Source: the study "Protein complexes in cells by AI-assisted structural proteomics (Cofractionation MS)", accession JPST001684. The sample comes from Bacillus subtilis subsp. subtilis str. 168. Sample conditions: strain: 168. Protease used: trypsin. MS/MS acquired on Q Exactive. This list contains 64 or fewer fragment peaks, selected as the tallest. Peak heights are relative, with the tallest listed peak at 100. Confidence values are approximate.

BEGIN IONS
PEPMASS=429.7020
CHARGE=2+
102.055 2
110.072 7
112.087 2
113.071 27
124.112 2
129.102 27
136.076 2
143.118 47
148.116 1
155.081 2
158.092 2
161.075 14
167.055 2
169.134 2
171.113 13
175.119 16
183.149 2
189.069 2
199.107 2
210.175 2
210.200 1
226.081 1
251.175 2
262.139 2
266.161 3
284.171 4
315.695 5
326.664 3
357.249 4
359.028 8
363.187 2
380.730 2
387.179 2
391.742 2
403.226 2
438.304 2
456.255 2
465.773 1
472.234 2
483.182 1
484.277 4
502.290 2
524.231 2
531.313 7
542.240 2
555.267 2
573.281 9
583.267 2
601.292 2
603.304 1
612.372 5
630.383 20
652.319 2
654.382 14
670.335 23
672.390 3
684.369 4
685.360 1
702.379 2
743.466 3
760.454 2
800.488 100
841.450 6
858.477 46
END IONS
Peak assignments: 129.102 (y1-H2O), 670.335 (y6), 161.075 (a2), 573.281 (y5), 110.072 (immonium H), 284.171 (y2), 266.161 (y2-H2O), 326.664 (y6-H2O²⁺), 472.234 (y4), 189.069 (b2), 555.267 (y5-H2O), 652.319 (y6-H2O)
Proposed sequence: GMPTGMHK 80%